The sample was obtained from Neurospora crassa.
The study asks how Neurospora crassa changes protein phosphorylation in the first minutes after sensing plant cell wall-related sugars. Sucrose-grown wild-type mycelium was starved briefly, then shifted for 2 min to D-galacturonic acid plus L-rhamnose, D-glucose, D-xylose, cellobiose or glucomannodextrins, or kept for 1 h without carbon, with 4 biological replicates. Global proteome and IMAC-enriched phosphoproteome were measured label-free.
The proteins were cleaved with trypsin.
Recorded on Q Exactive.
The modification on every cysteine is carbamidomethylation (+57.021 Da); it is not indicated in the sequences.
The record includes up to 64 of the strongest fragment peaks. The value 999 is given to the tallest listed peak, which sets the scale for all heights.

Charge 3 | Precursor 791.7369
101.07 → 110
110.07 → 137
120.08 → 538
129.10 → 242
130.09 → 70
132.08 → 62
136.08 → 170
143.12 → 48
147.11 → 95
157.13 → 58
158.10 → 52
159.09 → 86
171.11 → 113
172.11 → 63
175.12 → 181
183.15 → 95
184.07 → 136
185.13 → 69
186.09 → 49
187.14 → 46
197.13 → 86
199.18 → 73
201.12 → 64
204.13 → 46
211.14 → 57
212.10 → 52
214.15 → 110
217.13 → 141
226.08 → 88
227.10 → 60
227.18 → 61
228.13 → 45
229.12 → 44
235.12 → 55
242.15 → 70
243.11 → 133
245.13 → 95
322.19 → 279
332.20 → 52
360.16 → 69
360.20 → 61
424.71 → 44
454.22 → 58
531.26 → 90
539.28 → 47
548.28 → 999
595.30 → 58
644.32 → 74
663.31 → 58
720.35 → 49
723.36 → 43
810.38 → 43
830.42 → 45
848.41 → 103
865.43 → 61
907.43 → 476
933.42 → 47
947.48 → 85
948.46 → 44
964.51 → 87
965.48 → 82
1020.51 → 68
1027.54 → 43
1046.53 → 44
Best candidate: QLPHANFGVNQFIPFDPEFR
Match confidence: high
Formula: C112H157N29O29
Monoisotopic mass: 2372.1702 Da
Intensity explained: 63%
Backbone bonds with an ion: 10 of 19
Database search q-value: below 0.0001
Source protein: Phosphatidate cytidylyltransferase, mitochondrial (NCU04429, Q7RZ45)
Protein's organism: Neurospora crassa
Order not shown by the fragments: Q1-L2, P3-G8, N10-F12, P17-E18
Peak annotations: 110.07 [Imm-H] | 120.08 [Imm-F] | 158.10 [y1-NH3] | 175.12 [y1] | 183.15 [int. LP-CO] | 186.09 [int. AN] | 211.14 [int. LP] | 214.15 [a2] | 217.13 [int. PF-CO] | 227.10 [int. PE] | 242.15 [b2] | 243.11 [int. NQ] | 245.13 [int. PF] | 322.19 [y2] | 360.16 [int. PFD] | 424.71 [b8-NH3 2+] | 454.22 [y7 2+] | 531.26 [y4-NH3] | 548.28 [y4] | 595.30 [b11-NH3 2+] | 644.32 [b6-NH3] | 663.31 [y5] | 810.38 [y6] | 848.41 [b8-NH3] | 865.43 [b8] | 907.43 [y7] | 947.48 [b9-NH3] | 964.51 [b9] | 1020.51 [y8]